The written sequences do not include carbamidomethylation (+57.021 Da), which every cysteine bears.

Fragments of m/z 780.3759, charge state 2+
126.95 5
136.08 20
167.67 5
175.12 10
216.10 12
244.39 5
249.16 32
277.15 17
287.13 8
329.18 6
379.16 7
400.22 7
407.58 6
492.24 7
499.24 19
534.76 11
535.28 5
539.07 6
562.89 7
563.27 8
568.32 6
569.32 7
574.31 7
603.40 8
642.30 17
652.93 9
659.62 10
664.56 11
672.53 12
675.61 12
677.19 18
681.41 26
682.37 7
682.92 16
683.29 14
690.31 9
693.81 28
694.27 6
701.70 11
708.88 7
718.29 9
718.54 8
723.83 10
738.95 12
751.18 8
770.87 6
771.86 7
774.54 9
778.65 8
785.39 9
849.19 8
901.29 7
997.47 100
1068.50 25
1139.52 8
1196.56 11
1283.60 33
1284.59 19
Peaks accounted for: 997.47 is y8, 1283.60 is y12, 249.16 is a2, 1068.50 is y9, 136.08 is Imm-Y, 499.24 is y8++, 277.15 is b2, 642.30 is y12++, 216.10 is internal SGA, 534.76 is y9++, 1196.56 is y11, 723.83 is y13++, 175.12 is y1, 785.39 is y6, 563.27 is b6, 287.13 is internal SGAA, 492.24 is b5, 569.32 is y4, 379.16 is internal YSGA, 771.86 is p-NH3++, 535.28 is a6
Potential peptides:
- LYSGAAPDTDEKHR - very strong, 99%
Modified residues: none; Monoisotopic mass: 1558.7376 Da; Share of listed intensity explained: 51%; Cleavages seen: 8 of 13; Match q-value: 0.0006; Order taken from the database: G4-A5, P7-D8, T9-D10, E11-H13

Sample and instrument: Proteolytic enzyme: trypsin. The mass spectrometer used was LTQ Orbitrap Elite, with HCD as the fragmentation method.